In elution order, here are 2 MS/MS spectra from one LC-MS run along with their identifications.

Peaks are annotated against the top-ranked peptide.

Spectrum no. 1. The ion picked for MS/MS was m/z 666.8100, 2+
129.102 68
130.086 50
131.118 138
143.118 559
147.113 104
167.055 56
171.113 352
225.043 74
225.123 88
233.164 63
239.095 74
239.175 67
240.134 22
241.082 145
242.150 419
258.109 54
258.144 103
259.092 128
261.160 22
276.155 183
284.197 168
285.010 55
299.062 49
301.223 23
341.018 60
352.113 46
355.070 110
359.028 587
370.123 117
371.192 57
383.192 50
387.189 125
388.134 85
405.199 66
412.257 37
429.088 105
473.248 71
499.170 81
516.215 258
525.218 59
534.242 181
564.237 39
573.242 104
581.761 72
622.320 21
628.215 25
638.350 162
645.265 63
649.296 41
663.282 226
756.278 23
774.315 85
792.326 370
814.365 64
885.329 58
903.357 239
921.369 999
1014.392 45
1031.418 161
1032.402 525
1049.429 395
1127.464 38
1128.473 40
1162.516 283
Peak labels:
147.113,y1 +K
276.155,y2 +E
405.199,y3 +E
534.242,y4 +E
663.282,y5 +E
792.326,y6 +E
921.369,y7 +E
1049.429,y8 +Q
525.218,y8++
1162.516,y9 +L
581.761,y9++
171.113,b2 +GI
284.197,b3 +L
412.257,b4 +Q
129.102,y1-H2O
130.086,y1-NH3
258.144,y2-H2O
387.189,y3-H2O
774.315,y6-H2O
903.357,y7-H2O
1031.418,y8-H2O
1032.402,y8-NH3
516.215,y8-H2O++
573.242,y9-NH3++
143.118,a2
241.082,internal EE-H2O
242.150,internal LQ
258.109,internal QE
259.092,internal EE
370.123,internal EEE-H2O
371.192,internal LQE
388.134,internal EEE
Best candidate: GILQEEEEEEK
Confidence: 0.99
PTMs: none | Chemical formula: C55H89N13O25 | Monoisotopic mass: 1331.6093 Da | Protein match: Coiled-coil domain-containing protein 43 (CCDC43, Q96MW1) | Location: 46-56 | Order not shown by the fragments: G1-I2

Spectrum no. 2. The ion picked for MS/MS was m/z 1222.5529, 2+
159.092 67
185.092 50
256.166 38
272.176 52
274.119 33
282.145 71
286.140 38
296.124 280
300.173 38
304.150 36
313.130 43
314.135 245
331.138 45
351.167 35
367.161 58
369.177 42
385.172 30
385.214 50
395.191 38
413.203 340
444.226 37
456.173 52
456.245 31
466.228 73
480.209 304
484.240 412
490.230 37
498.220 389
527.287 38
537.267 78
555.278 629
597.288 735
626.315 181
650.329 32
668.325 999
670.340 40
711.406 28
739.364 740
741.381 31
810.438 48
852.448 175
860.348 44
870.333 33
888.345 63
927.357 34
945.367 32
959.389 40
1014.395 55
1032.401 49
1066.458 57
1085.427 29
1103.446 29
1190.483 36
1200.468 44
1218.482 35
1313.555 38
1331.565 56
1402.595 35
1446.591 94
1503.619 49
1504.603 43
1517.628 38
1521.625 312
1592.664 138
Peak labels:
304.150,y3 +LDG
490.230,y4 +W
1066.458,y12
1521.625,y17
1592.664,y18 +A
185.092,b2 +(+42.01)-AA
282.145,b3 +P
369.177,b4 +S
498.220,b5 +E
597.288,b6 +V
668.325,b7 +A
739.364,b8 +A
852.448,b9 +I
286.140,y3-H2O
1503.619,y17-H2O
351.167,b4-H2O
480.209,b5-H2O
256.166,internal AAI
272.176,internal WL-CO
274.119,internal SW
296.124,internal PSE-H2O
300.173,internal WL
313.130,internal GSW-H2O
314.135,internal PSE
331.138,internal GSW
385.172,internal APSE
413.203,internal PSEV
444.226,internal GSWL
456.173,internal PGEGD
484.240,internal PSEVA
555.278,internal PSEVAA
159.092,immonium W
Best candidate: (+42.01)-AAPSEVAAIAPGEGDGGGGGFGSWLDG
Confidence: 0.90
PTMs: acetylation on the N-terminus | Chemical formula: C106H154N28O39 | Monoisotopic mass: 2443.0928 Da | Protein match: Coiled-coil domain-containing protein 43 (CCDC43, Q96MW1) | Location: 2-28 | Order not shown by the fragments: A1-A2, P11-D15, G16-S23, L25-G27

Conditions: Organism(s): Homo sapiens. Fragment ions were generated by HCD.